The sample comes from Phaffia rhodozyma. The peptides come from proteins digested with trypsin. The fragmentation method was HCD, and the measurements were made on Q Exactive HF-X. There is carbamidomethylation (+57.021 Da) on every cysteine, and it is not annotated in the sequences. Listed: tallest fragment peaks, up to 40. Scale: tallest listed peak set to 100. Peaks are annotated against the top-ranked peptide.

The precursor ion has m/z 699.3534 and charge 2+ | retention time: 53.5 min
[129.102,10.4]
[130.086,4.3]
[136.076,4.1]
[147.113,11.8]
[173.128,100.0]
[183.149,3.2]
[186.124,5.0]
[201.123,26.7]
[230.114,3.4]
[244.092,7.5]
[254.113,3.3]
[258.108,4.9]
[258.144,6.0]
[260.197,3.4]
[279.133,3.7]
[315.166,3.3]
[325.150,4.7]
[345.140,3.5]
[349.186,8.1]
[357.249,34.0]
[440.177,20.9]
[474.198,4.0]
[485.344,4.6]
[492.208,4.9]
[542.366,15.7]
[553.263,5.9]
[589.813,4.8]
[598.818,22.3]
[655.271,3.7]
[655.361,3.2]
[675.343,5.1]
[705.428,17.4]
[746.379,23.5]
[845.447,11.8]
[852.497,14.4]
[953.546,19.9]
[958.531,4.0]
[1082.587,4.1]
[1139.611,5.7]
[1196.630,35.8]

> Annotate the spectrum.
254.113,b3
325.150,b4
440.177,b5
553.263,b6
675.343,y4
746.379,y5
845.447,y6
958.531,y7

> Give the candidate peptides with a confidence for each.
[-17.0265]-QAAADLVAEEK[+114.0429]R, very strong
Probable co-eluting peptide: SLGGETFYGKPLK/2 at m/z 698.88, with y1 147.113, b2 201.123, b3 258.144, y2 260.197, b4 315.166, y3 357.249, y4 485.344, y5 542.366, y6 705.428, y7 852.497, y8 953.546, y9 1082.587, y10 1139.611, y11 1196.630